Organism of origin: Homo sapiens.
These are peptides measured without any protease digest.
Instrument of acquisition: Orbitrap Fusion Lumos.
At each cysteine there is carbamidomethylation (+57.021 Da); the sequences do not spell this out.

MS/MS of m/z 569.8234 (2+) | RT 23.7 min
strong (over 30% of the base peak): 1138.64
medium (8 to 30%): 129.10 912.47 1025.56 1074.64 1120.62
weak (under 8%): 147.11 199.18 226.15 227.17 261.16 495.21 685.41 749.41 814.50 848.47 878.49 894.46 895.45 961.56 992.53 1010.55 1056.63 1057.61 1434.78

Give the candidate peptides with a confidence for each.
ILYGRM[Oxidation]KNK
ID confidence: near certain, 99%

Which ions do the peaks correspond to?
precursor (1138.64), y7 (912.47), y1-H2O (129.10), y8 (1025.56), y7-CH4SO (848.47), a2 (199.18), b8 (992.53), b2 (227.17), y8-CH4SO (961.56), b7 (878.49), y6 (749.41), b7-CH4SO (814.50), y2 (261.16), y7-NH3 (895.45), y1 (147.11), y6-CH4SO (685.41)

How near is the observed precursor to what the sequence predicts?
Calculation gives m/z 569.8237, hence an error of -0.5 ppm.

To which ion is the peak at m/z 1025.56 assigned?
m/z 1025.56 is assigned as y8, that is, the last 8 residues (LYGRMKNK), charge 1+.

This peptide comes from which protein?
Small subunit processome component 20 homolog (UTP20, O75691), residues 1015 to 1023.

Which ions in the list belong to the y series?
y1, y2, y6, y7 and y8.